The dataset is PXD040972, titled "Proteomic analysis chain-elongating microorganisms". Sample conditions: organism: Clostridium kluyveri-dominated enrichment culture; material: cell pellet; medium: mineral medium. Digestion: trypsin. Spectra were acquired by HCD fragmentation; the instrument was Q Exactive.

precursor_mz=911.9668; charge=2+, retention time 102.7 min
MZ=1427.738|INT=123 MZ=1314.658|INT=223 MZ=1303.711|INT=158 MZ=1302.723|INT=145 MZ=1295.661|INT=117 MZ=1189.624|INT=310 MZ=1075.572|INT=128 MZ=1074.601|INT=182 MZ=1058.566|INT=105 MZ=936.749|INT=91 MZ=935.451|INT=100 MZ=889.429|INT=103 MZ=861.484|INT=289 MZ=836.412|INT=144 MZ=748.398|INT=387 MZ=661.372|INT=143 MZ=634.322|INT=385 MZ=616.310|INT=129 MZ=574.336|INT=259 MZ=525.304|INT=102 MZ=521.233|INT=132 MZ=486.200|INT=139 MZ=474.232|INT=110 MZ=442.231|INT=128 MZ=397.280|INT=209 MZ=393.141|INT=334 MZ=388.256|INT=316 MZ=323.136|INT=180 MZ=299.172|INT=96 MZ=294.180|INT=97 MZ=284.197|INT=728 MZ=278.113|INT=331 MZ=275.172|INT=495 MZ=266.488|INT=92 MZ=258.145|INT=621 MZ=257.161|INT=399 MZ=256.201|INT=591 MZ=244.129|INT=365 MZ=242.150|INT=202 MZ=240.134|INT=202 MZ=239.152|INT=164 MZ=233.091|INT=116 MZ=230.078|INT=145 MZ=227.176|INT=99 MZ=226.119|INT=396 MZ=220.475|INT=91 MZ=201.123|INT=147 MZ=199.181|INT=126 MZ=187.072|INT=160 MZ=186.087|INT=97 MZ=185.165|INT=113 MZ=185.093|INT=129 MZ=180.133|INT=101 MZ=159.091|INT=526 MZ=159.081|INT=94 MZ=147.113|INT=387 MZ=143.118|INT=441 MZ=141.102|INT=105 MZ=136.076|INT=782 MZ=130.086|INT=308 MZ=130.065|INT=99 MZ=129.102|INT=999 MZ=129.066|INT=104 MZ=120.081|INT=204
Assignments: 147.113 -> y1 +K; 275.172 -> y2 +Q; 388.256 -> y3 +I; 574.336 -> y4 +W; 661.372 -> y5 +S; 748.398 -> y6 +S; 861.484 -> y7 +I; 1074.601 -> y9 +NV; 1189.624 -> y10 +D; 278.113 -> b2 +YN; 393.141 -> b3 +D; 521.233 -> b4 +K; 634.322 -> b5 +I; 129.102 -> y1-18; 130.086 -> y1-17; 257.161 -> y2-18; 258.145 -> y2-17; 616.310 -> b5-18; 201.123 -> int. IS; 230.078 -> int. ND; 242.150 -> int. IQ; 244.129 -> int. DK; 442.231 -> int. IDNV; 474.232 -> int. ISSW; 136.076 -> imm(Y); 159.091 -> imm(W)
Leading candidate: YNDKIDNVISSWIQK
Assignment confidence: 99%
Elemental formula: C82H127N21O26
Theoretical neutral mass: 1821.9261 Da
Mass error: -3.9 ppm
Matched intensity: 58%
Bond coverage: 12 of 14
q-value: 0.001
Observed mass: 1821.919 Da
Residues the ladder does not order: Y1-N2, N7-V8